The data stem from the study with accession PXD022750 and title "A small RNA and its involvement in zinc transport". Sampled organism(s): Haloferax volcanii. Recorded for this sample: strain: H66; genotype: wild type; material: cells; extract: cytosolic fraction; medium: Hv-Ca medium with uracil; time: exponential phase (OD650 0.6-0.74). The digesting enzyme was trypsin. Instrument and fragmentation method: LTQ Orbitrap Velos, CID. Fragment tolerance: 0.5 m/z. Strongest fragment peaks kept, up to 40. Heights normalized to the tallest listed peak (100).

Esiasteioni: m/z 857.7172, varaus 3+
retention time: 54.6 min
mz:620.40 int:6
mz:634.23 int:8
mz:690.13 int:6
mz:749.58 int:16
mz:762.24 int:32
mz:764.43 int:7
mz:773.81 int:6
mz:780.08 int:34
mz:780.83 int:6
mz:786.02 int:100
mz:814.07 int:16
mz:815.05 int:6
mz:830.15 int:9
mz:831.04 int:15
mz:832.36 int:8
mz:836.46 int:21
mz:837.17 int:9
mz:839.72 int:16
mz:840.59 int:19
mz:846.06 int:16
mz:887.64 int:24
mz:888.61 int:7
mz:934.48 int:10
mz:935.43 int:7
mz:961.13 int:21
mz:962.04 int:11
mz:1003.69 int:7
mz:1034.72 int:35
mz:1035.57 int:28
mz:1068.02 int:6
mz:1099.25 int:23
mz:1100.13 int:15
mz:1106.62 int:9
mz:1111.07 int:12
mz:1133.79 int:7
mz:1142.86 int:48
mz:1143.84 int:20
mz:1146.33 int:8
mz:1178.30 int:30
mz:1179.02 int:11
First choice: SEASEM[Oxidation]M[Oxidation]FETENALHEGTVLTGR
Reliability: high
Elemental formula: C105H167N29O42S2
Cleavages seen: 9 of 22
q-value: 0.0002
From protein: 2-ketoglutarate ferredoxin oxidoreductase subunit beta (G3A49_09720, A0A6C0UZH6)
Protein positions: 242-264
Organism: Haloferax volcanii
Precursor neutral mass: 2570.130 Da
Order not fixed by the main ion series: S1-E2, T10-H15, E16-R23
Marked peaks: 786.02 -> y21 3+, 1142.86 -> y20 2+, 1034.72 -> y18 2+, 762.24 -> y20 3+, 1178.30 -> y21 2+, 887.64 -> y16 2+, 1099.25 -> y19 2+, 961.13 -> y17 2+, 749.58 -> y14 2+, 814.07 -> y15 2+, 1111.07 -> b20-H2O 2+, 832.36 -> y8